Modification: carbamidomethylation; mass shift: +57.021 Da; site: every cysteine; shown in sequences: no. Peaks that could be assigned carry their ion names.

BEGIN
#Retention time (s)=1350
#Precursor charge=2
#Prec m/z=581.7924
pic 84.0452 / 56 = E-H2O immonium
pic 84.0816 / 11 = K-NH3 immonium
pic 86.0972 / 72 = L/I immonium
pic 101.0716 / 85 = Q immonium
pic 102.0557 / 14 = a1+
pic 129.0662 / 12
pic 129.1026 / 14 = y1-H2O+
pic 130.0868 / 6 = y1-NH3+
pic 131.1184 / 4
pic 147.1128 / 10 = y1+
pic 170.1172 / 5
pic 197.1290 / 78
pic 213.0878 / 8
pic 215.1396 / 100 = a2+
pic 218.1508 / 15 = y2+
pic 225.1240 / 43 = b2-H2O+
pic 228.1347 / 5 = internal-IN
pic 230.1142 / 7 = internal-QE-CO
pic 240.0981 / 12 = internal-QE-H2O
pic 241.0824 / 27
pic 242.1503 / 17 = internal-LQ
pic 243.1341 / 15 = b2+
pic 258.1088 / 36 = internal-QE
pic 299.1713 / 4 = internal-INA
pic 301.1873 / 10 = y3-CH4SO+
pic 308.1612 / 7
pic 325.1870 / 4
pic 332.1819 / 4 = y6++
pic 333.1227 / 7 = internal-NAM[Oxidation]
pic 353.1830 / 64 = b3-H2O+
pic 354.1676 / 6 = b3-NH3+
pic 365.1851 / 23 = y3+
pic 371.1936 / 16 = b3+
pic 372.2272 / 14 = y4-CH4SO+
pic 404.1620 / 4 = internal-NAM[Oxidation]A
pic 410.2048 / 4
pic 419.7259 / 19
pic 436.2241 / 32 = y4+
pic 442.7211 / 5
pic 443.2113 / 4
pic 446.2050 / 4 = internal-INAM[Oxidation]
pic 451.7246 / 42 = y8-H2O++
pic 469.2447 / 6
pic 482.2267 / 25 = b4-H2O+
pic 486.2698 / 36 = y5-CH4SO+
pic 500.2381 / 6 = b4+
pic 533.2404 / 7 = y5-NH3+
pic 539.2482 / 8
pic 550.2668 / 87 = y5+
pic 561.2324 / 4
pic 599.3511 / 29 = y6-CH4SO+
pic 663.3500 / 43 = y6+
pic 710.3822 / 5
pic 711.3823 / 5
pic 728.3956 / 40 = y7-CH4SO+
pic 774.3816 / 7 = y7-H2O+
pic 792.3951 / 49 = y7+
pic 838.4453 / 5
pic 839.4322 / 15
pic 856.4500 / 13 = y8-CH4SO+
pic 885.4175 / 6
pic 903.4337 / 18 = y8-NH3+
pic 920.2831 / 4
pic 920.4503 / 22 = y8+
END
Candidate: ELQEINAM[Oxidation]AK (99%)
Calculated mass: 1161.5700 Da; Precursor error: +0.2 ppm; Protein match: Ribosomal protein/NADH dehydrogenase domain-containing protein (FUG_LOCUS356263, A0A2H3FWR2); Protein positions: 122-131; Observed mass: 1161.570 Da

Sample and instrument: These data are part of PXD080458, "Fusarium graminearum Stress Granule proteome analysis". The analysed material came from Fusarium graminearum. Experimental condition: extract: stress granule-enriched fraction. Proteolysis was carried out with trypsin. Measured on Q Exactive.